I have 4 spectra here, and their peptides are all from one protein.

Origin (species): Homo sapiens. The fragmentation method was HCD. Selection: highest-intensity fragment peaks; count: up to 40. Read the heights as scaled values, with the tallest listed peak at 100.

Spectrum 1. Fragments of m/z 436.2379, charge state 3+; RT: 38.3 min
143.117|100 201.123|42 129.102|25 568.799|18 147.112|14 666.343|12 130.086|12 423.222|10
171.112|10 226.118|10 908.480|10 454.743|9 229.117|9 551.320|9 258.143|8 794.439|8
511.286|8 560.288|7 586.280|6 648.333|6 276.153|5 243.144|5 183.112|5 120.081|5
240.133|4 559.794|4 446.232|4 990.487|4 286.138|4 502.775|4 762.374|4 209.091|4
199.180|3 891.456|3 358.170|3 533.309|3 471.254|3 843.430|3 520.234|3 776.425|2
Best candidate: GIDLNKDKFEK 0.99
Peak identities:
y1	147.11
y2	276.15
y3	423.22
y4	551.32
y5	666.34
y6	794.44
y7	908.48
y7²⁺	454.74
y8²⁺	511.29
y9²⁺	568.80
b2	171.11
b3	286.14
y1-H2O	129.10
y1-NH3	130.09
y4-H2O	533.31
y5-H2O	648.33
y6-H2O	776.43
y7-NH3	891.46
y7-NH3²⁺	446.23
y8-NH3²⁺	502.78
y9-H2O²⁺	559.79
y9-NH3²⁺	560.29
a2	143.12
a3	258.14
internal ID-CO	201.12
internal ID	229.12
internal NK	243.14
internal NKD	358.17
internal DLNK	471.25
imm. F	120.08

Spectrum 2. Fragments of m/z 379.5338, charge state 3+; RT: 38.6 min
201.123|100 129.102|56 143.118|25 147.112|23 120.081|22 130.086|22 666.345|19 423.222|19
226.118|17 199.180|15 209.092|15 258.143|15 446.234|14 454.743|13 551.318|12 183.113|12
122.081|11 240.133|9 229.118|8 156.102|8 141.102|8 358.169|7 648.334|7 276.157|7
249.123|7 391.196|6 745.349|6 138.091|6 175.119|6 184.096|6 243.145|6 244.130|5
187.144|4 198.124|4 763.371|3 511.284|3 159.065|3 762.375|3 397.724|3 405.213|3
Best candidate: DLNKDKFEK 0.99
Peak identities:
y1	147.11
y2	276.16
y3	423.22
y4	551.32
y5	666.35
y6²⁺	397.72
y7²⁺	454.74
y8²⁺	511.28
b2	229.12
y1-H2O	129.10
y1-NH3	130.09
y2-H2O	258.14
y3-H2O	405.21
y5-H2O	648.33
y7-NH3²⁺	446.23
a2	201.12
internal NK	243.15
internal KD	244.13
internal NKD	358.17
internal DKF	391.20
imm. F	120.08

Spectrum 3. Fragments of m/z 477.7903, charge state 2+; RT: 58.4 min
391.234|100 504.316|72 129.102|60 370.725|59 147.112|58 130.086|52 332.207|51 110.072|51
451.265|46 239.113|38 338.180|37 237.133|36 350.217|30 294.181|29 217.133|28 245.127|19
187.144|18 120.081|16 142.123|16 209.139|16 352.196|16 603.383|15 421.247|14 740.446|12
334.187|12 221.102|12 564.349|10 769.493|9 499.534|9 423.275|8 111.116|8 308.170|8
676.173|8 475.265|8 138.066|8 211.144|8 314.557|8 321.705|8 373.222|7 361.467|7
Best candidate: ITHVLPFK 0.99
Peak identities:
y1	147.11
y2	294.18
y3	391.23
y4	504.32
y5	603.38
y6	740.45
y6²⁺	370.73
y7²⁺	421.25
b3	352.20
b4	451.27
b5	564.35
y1-H2O	129.10
y1-NH3	130.09
y3-H2O	373.22
b3-H2O	334.19
b4-H2O²⁺	217.13
a2	187.14
internal HV-CO	209.14
internal LP	211.14
internal TH-H2O	221.10
internal HV	237.13
internal TH	239.11
internal PF	245.13
internal THV	338.18
internal HVL	350.22
imm. H	110.07
imm. F	120.08

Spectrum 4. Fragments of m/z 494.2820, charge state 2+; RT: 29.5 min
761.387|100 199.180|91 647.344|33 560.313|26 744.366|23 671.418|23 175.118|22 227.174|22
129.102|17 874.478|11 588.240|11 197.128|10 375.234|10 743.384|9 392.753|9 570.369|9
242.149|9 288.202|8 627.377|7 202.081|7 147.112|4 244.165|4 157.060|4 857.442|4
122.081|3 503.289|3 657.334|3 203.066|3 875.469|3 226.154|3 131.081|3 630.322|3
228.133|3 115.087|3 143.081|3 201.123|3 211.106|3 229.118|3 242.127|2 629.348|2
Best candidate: LLNSGQSIR 0.99
Peak identities:
y1	175.12
y2	288.20
y3	375.23
y4	503.29
y5	560.31
y6	647.34
y7	761.39
y8	874.48
b2	227.17
y6-NH3	630.32
y7-NH3	744.37
y8-NH3	857.44
a2	199.18
internal SI	201.12
internal NS	202.08
internal LN	228.13

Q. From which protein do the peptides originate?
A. All-trans-retinol dehydrogenase [NAD(+)] ADH7 (ADH7, P40394).

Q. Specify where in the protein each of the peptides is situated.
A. GIDLNKDKFEK (233-243), DLNKDKFEK (235-243), ITHVLPFK (358-365), LLNSGQSIR (373-381).

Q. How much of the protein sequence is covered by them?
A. 7% (28 of 386 residues).